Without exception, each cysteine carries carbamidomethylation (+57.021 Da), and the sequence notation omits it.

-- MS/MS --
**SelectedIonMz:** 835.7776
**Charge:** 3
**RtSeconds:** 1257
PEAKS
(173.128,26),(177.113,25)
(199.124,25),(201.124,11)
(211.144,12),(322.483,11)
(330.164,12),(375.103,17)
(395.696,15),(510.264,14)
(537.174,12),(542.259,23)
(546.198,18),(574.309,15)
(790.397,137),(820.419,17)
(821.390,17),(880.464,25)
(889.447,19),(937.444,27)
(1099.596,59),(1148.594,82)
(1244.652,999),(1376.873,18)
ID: SLFETLESQIIPPLFPTETSQK
Estimated probability: 0.90
PTMs: none
Formula: C115H181N25O37
Precursor mass error: +2.4 ppm
Protein: RNA polymerase sigma-54 factor (rpoN, Q9ZLC8)
Protein's organism: Helicobacter pylori
Residues whose order the peaks leave open: S1-L2, F3-E7, S8-I10, P13-F15, P16-K22
Fragment ions:
173.128 a2
201.124 b2
211.144 internal-IP
395.696 y7^2+
574.309 y10^2+
790.397 y7
820.419 b7
889.447 b8-H2O
1148.594 b10
1244.652 y11

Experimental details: The study profiles the whole proteomes of 7 Helicobacter pylori strains by LC-MS/MS. It searches the data against a non-redundant tryptic peptide database built from 52 sequenced H. pylori genomes, so that strains without a sequenced genome can also be analysed. Strains are clustered by proteome profile and compared with genome-based clustering, and phosphorylation sites are identified. Sample details: organism: Helicobacter pylori. The protein sample was treated with trypsin for digestion.